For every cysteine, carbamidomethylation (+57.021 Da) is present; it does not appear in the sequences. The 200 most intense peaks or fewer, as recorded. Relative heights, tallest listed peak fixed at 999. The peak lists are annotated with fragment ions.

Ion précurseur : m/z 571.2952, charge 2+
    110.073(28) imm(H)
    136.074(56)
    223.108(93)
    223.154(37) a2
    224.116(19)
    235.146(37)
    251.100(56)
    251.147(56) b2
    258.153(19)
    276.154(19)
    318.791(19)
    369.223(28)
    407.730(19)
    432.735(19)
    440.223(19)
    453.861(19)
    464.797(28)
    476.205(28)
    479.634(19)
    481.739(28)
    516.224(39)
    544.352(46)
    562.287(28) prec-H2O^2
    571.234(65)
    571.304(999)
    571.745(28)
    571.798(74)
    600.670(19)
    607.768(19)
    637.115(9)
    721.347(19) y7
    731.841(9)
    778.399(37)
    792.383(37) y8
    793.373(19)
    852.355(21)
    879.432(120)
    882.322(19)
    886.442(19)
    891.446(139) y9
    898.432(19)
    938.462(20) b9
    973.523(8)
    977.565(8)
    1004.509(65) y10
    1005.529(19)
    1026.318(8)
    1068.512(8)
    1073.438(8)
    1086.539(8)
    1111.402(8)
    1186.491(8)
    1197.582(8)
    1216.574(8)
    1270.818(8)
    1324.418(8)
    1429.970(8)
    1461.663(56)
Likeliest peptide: HLVAVSTDDGK (confident)
PTMs: none
Elemental formula: C48H80N14O18
Explained intensity: 16%
Bond coverage: 5 of 10
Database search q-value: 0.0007
Precursor neutral mass: 1140.576 Da
Residues the ladder does not order: V5-D9, G10-K11

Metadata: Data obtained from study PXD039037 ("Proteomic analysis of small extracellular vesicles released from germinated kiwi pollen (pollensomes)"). Sample organism: Actinidia chinensis. Experimental condition: material: extracellular vesicles from pollen; treatment: germinated pollen; medium: germination medium (10% sucrose, boric acid, calcium nitrate). The digestion used trypsin. Recorded on TripleTOF 6600.